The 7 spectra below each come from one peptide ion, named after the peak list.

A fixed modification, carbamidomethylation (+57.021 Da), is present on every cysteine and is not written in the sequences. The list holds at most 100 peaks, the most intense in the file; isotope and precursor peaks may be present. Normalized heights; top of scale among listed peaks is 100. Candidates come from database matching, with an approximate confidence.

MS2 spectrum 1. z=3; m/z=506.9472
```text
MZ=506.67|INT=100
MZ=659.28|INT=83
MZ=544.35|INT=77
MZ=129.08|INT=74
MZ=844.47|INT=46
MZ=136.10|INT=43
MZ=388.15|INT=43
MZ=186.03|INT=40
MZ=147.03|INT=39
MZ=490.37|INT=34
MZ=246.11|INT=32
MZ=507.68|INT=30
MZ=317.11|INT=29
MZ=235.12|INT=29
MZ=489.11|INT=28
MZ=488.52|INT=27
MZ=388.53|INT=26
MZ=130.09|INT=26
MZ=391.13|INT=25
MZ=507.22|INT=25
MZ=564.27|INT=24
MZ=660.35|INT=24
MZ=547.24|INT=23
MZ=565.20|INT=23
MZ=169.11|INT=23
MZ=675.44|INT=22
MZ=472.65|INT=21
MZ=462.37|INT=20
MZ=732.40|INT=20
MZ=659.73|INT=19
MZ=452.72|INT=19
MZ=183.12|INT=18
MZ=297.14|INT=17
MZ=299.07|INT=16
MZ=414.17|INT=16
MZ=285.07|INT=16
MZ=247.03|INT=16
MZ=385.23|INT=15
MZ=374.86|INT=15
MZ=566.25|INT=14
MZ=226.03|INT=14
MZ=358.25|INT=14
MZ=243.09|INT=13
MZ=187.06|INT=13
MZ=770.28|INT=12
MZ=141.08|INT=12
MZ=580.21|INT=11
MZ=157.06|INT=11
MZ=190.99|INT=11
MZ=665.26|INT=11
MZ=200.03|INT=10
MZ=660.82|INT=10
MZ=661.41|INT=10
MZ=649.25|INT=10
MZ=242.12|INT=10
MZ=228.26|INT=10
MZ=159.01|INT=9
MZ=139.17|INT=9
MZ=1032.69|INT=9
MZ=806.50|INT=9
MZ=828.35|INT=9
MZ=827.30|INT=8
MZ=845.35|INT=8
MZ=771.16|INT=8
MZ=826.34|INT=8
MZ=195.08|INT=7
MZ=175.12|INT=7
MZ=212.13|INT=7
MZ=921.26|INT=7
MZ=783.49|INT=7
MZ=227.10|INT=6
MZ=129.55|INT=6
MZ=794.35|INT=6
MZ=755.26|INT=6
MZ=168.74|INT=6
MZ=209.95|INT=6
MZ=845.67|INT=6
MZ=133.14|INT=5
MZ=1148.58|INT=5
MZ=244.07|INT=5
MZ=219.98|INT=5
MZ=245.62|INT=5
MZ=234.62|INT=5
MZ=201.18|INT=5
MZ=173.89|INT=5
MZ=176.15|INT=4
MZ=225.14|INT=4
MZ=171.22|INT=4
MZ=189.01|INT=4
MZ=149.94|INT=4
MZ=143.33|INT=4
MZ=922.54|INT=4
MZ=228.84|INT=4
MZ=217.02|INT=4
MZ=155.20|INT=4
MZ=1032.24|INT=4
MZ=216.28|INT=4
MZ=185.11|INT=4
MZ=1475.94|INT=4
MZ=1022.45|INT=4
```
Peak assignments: 147.03 (y1), 246.11 (y2), 317.11 (y3), 159.01 (y3++), 388.15 (y4), 544.35 (y6), 659.28 (y7), 844.47 (y9), 391.13 (b3), 490.37 (b4), 245.62 (b4++), 547.24 (b5), 675.44 (b6), 732.40 (b7), 488.52 (b9++), 129.08 (y1-H2O), 299.07 (y3-H2O), 385.23 (y8-H2O++), 826.34 (y9-H2O), 200.03 (a2), 136.10 (immonium Y), 845.35 (y9 isotope)
Peptide: KVYVGQGQDGVAAVK, very high, 99%
Precursor neutral mass: 1517.820 Da

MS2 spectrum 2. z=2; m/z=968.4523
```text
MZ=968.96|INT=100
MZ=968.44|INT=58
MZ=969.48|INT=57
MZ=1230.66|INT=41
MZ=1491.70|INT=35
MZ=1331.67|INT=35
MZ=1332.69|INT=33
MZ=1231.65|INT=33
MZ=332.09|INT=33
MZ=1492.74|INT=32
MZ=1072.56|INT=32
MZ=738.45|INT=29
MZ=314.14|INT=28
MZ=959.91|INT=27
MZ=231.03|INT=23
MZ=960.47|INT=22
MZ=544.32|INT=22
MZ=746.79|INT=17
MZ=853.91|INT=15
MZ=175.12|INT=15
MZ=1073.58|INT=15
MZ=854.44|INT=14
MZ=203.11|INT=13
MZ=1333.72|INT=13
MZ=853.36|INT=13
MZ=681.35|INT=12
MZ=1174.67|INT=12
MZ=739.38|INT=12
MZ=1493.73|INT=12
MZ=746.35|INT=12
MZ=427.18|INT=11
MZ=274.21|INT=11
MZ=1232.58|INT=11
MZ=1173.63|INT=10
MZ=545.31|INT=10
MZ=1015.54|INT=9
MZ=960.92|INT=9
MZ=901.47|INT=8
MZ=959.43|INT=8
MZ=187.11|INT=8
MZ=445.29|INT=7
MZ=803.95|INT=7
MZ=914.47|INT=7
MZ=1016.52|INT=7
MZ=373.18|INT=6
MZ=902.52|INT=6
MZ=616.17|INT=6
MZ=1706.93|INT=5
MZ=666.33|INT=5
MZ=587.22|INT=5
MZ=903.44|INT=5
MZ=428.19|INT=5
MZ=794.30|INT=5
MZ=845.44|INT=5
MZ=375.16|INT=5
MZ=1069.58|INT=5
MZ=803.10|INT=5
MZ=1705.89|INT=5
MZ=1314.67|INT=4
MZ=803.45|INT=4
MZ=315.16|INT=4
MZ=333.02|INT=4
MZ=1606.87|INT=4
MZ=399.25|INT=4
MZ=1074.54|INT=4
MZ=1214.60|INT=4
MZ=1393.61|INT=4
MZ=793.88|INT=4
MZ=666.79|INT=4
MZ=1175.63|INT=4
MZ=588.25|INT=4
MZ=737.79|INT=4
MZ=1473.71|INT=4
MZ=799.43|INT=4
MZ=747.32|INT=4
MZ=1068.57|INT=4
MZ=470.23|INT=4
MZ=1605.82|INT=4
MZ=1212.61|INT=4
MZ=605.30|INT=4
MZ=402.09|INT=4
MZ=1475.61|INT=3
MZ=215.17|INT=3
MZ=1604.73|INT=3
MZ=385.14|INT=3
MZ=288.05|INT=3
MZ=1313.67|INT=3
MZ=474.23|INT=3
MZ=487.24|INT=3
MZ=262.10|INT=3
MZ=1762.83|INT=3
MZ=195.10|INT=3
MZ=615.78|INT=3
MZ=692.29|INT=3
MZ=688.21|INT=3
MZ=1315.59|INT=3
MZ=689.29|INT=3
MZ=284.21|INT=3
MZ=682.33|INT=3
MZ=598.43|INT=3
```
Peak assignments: 175.12 (y1), 274.21 (y2), 373.18 (y3), 487.24 (y4), 544.32 (y5), 681.35 (y6), 738.45 (y7), 901.47 (y8), 1015.54 (y9), 1072.56 (y10), 1173.63 (y11), 1230.66 (y12), 615.78 (y12++), 1331.67 (y13), 666.33 (y13++), 1491.70 (y14), 746.79 (y14++), 1604.73 (y15), 803.10 (y15++), 1705.89 (y16), 853.36 (y16++), 231.03 (b2), 332.09 (b3), 445.29 (b4), 605.30 (b5), 470.23 (y4-NH3), 1212.61 (y12-H2O), 1313.67 (y13-H2O), 1314.67 (y13-NH3), 1473.71 (y14-H2O), 314.14 (b3-H2O), 427.18 (b4-H2O), 587.22 (b5-H2O), 203.11 (a2), 959.91 (p-H2O++), 545.31 (y5 isotope), 682.33 (y6 isotope), 739.38 (y7 isotope), 902.52 (y8 isotope), 1016.52 (y9 isotope), 1073.58 (y10 isotope), 1231.65 (y12 isotope), 1315.59 (y13-NH3 isotope), 1332.69 (y13 isotope), 1492.74 (y14 isotope), 1605.82 (y15 isotope), 1706.93 (y16 isotope)
Peptide: TETLCTGTGNYGHGNVVR, very high, 99%
Precursor neutral mass: 1934.890 Da

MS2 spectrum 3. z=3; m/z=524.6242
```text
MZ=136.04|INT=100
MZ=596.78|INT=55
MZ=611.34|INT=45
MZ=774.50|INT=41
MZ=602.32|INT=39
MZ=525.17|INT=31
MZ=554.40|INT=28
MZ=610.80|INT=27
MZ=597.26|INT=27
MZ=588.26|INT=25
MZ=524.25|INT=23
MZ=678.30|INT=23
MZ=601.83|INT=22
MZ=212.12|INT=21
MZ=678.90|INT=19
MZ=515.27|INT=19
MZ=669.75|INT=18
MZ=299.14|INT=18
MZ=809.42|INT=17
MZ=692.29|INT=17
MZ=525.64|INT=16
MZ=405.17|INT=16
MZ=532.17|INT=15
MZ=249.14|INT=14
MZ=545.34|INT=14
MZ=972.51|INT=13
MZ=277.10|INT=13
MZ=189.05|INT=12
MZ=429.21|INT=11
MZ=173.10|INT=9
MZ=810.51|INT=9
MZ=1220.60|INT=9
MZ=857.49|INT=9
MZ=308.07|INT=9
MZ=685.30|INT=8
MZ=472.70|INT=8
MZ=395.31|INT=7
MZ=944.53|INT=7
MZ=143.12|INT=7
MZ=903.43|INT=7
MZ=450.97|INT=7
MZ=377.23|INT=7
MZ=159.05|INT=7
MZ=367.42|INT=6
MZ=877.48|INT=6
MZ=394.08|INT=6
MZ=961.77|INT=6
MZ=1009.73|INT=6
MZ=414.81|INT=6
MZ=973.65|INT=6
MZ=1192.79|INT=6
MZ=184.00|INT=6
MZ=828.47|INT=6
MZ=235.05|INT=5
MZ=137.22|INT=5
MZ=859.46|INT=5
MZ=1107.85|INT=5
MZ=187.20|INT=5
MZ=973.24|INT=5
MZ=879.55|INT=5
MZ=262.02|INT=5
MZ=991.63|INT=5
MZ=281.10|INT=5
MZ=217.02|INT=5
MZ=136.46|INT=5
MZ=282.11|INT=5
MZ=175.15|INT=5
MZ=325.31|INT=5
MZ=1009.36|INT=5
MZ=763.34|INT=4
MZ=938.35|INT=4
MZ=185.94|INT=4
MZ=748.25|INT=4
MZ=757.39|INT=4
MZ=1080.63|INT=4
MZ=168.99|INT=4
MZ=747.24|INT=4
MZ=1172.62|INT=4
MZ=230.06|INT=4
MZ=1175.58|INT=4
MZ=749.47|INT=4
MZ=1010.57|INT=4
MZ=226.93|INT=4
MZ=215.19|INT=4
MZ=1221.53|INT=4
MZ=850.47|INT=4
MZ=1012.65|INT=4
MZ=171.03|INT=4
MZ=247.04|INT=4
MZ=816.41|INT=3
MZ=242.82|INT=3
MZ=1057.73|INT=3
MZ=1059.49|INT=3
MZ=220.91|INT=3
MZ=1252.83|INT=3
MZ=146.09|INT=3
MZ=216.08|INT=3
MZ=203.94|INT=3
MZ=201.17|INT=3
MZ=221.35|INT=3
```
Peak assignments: 189.05 (y2), 515.27 (y4), 405.17 (b3), 857.49 (b7), 429.21 (b7++), 944.53 (b8), 472.70 (b8++), 1057.73 (b9), 1220.60 (b10), 611.34 (b10++), 692.29 (b11++), 601.83 (b10-H2O++), 230.06 (a2), 377.23 (a3), 136.04 (immonium Y), 1221.53 (b10 isotope)
Peptide: RTFKLPNSIYYVA, high, 90%
Precursor neutral mass: 1570.851 Da

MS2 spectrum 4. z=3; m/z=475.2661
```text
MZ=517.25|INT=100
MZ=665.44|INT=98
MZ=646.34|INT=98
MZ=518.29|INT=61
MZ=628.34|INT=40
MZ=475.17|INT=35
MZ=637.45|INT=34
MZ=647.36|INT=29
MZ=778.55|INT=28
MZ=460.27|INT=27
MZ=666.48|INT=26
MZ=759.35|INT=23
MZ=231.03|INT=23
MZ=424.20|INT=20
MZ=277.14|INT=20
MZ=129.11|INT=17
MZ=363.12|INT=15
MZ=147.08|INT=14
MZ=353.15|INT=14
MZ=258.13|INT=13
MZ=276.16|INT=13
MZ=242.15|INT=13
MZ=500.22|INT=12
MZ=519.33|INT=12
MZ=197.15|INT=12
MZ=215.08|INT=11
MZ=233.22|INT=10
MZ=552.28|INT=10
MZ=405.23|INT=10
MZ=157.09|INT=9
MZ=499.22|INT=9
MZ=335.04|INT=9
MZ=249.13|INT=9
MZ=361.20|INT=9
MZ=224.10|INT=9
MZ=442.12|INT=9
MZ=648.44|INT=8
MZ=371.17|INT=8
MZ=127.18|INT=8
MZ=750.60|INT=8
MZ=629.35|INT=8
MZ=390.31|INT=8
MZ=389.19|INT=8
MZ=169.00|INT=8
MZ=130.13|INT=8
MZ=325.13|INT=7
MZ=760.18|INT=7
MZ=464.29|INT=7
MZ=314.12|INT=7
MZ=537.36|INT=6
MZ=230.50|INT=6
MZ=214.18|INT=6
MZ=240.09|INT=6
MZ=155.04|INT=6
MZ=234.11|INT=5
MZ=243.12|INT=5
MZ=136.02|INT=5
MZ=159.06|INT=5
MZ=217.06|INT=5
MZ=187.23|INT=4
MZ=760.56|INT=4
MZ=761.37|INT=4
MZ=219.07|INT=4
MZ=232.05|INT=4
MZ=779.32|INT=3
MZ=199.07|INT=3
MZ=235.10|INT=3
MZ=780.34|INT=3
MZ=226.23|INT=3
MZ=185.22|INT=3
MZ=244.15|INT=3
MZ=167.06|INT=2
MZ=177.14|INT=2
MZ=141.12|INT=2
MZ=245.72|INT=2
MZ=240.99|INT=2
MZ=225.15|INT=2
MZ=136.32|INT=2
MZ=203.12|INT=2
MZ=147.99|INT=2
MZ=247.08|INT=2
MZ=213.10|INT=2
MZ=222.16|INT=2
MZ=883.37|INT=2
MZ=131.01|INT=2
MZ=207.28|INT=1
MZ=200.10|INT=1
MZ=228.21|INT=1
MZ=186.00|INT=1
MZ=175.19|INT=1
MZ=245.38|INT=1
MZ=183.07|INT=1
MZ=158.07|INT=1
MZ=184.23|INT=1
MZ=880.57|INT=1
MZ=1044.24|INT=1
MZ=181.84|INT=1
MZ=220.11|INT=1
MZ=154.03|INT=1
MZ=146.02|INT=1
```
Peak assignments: 147.08 (y1), 276.16 (y2), 363.12 (y3), 460.27 (y4), 517.25 (y5), 646.34 (y6), 759.35 (y7), 242.15 (b2), 405.23 (b3), 203.12 (b3++), 665.44 (b5), 778.55 (b6), 129.11 (y1-H2O), 258.13 (y2-H2O), 499.22 (y5-H2O), 371.17 (y7-H2O++), 224.10 (b2-H2O), 214.18 (a2), 500.22 (y5-NH3 or b4-H2O), 136.02 (immonium Y), 666.48 (b5 isotope), 760.18 (y7 isotope)
Peptide: KLYLFIEGPSEK, very high, 99%
Precursor neutral mass: 1422.776 Da

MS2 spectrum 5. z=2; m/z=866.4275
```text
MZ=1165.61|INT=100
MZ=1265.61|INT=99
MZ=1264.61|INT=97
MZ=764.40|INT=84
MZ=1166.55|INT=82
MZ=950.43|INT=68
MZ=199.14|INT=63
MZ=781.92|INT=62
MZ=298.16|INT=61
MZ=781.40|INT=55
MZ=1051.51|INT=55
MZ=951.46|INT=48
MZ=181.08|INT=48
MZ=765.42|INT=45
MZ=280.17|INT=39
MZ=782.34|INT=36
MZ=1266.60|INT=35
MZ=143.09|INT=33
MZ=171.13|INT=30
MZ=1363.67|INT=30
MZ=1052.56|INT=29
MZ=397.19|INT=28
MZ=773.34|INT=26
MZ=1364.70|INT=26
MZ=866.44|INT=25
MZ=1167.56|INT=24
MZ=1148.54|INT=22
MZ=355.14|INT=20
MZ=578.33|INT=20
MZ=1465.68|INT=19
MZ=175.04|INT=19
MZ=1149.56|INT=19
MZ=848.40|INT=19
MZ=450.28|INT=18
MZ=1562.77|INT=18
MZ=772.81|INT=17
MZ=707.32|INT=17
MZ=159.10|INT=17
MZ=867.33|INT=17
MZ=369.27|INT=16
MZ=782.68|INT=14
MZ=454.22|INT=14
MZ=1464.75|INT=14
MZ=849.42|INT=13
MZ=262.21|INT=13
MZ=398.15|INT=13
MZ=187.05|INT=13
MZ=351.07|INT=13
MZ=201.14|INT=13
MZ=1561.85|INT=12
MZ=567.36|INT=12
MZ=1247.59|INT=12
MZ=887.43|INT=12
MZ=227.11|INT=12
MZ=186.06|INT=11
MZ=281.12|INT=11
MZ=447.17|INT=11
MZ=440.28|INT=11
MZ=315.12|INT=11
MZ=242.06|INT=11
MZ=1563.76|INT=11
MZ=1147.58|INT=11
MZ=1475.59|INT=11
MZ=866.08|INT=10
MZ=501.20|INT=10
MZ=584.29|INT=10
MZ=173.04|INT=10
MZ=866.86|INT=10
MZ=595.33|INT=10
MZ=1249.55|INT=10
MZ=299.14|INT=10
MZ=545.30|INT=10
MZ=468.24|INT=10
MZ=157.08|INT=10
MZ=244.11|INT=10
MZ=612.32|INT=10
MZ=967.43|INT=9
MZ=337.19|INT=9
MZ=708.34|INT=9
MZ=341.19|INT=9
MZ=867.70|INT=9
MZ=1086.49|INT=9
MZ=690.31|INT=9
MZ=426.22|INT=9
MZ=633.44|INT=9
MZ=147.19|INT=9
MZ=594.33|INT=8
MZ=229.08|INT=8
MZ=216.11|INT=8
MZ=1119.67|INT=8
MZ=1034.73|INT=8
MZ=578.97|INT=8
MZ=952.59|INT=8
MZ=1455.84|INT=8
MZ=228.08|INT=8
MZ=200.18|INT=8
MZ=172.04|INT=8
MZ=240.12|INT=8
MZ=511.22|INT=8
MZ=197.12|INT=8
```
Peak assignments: 175.04 (y1), 262.21 (y2), 447.17 (y4), 578.33 (y5), 707.32 (y6), 764.40 (y7), 950.43 (y8), 1051.51 (y9), 1165.61 (y10), 1264.61 (y11), 1363.67 (y12), 1464.75 (y13), 1561.85 (y14), 781.40 (y14++), 171.13 (b2), 369.27 (b4), 468.24 (b5), 567.36 (b6), 157.08 (y1-H2O), 690.31 (y6-NH3), 1148.54 (y10-NH3), 1247.59 (y11-NH3), 450.28 (b5-H2O), 143.09 (a2), 240.12 (a3), 341.19 (a4), 440.28 (a5), 159.10 (immonium W), 708.34 (y6 isotope), 765.42 (y7 isotope), 951.46 (y8 isotope), 1052.56 (y9 isotope), 1149.56 (y10-NH3 isotope), 1166.55 (y10 isotope), 1364.70 (y12 isotope)
Peptide: GIPTVVNTWGEMNASR, very high, 99%
Precursor neutral mass: 1730.840 Da

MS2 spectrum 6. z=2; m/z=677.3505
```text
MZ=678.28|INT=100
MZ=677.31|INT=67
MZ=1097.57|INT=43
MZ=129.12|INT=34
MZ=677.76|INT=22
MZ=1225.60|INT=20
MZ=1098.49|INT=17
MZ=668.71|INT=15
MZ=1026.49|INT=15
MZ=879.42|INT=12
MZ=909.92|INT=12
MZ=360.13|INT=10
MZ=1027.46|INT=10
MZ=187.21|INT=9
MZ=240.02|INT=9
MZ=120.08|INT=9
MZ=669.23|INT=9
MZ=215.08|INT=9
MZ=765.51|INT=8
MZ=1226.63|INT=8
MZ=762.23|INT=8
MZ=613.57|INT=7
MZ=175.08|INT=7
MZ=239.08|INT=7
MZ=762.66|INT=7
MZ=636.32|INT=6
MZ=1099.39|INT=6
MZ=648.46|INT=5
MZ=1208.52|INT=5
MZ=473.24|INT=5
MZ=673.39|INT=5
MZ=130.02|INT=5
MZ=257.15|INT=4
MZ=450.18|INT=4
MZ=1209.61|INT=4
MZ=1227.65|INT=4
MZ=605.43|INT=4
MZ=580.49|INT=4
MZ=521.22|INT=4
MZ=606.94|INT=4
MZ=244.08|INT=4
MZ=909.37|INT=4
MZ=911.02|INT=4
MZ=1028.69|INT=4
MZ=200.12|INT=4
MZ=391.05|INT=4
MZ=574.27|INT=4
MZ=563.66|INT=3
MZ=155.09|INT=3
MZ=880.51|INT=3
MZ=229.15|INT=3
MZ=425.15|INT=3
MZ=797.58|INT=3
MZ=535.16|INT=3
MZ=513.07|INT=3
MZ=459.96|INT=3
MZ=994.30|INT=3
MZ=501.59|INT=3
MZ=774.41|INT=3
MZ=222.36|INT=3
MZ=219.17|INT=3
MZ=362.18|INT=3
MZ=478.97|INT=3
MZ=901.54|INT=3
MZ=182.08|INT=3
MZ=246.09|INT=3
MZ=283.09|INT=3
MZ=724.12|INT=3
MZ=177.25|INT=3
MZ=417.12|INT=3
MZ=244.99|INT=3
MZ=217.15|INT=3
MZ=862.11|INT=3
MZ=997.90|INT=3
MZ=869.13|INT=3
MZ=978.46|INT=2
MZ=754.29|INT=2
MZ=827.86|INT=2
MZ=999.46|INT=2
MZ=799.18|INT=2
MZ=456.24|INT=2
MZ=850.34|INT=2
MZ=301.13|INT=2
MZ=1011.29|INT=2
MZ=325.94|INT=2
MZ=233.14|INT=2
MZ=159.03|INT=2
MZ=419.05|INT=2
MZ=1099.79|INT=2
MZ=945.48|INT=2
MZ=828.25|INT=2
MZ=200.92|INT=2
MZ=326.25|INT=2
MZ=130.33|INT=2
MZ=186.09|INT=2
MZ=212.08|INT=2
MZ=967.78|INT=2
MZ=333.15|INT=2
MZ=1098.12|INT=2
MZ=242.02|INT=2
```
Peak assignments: 175.08 (y1), 360.13 (y3), 473.24 (y4), 636.32 (y5), 765.51 (y6), 879.42 (y7), 1026.49 (y8), 1097.57 (y9), 1225.60 (y10), 613.57 (y10++), 257.15 (b2), 456.24 (y4-NH3), 1208.52 (y10-NH3), 239.08 (b2-H2O), 229.15 (a2), 668.71 (p-H2O++), 120.08 (immonium F), 880.51 (y7 isotope), 1027.46 (y8 isotope), 1209.61 (y10-NH3 isotope), 1226.63 (y10 isotope)
Peptide: KQAFNEYLGQR, very high, 99%
Precursor neutral mass: 1352.686 Da

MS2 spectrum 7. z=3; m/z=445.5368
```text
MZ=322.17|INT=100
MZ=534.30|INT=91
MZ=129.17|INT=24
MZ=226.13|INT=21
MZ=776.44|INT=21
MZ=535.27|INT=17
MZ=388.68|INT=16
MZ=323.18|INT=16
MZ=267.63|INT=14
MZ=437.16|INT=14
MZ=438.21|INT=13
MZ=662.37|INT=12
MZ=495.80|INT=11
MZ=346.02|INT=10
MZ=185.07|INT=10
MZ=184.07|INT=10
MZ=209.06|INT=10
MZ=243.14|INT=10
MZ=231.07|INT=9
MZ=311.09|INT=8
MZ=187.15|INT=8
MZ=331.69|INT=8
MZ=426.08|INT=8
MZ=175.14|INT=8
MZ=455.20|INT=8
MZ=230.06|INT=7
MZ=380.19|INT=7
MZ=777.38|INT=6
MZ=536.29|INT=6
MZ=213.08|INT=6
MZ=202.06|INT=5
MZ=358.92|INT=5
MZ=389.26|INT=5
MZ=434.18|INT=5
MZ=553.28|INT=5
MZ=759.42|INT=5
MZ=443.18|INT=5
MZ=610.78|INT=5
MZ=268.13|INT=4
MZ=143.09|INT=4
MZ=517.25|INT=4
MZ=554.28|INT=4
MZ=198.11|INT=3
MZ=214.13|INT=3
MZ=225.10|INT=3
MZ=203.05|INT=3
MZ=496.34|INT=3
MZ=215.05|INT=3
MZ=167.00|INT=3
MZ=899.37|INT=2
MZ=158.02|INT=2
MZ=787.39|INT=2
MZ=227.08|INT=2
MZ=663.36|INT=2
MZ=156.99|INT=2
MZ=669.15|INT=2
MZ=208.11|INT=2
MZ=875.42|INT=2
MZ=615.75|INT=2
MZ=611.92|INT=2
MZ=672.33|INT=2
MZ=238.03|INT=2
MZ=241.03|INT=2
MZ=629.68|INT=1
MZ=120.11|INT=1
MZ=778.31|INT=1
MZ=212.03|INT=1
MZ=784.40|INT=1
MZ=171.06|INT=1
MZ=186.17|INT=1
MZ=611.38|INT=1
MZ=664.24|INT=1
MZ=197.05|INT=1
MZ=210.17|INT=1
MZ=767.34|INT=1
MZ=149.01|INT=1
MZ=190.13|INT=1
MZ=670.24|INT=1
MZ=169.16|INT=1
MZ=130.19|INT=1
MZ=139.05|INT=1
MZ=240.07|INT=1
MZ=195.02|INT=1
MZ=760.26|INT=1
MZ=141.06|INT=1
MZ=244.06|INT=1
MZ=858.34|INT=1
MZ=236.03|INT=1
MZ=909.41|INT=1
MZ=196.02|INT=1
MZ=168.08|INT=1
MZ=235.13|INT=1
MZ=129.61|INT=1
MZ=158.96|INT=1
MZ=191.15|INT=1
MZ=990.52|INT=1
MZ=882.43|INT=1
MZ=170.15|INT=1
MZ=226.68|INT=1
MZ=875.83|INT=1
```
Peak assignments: 175.14 (y1), 322.17 (y2), 437.16 (y3), 534.30 (y4), 267.63 (y4++), 662.37 (y5), 331.69 (y5++), 776.44 (y6), 388.68 (y6++), 495.80 (y8++), 553.28 (y9++), 610.78 (y10++), 230.06 (b2), 517.25 (y4-NH3), 759.42 (y6-NH3), 213.08 (b2-NH3), 443.18 (b4-NH3), 202.06 (a2), 535.27 (y4 isotope), 663.36 (y5 isotope), 760.26 (y6-NH3 isotope), 777.38 (y6 isotope)
Peptide: NDDDVNKPDFR, very high, 99%
Precursor neutral mass: 1333.589 Da

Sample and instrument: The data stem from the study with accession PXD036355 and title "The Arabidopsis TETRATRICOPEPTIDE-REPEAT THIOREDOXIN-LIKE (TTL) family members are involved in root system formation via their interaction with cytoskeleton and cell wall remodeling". The sample is from Arabidopsis thaliana. The proteins had been digested by trypsin. For these measurements the instrument was Orbitrap Fusion. Fragment tolerance: 0.5 m/z.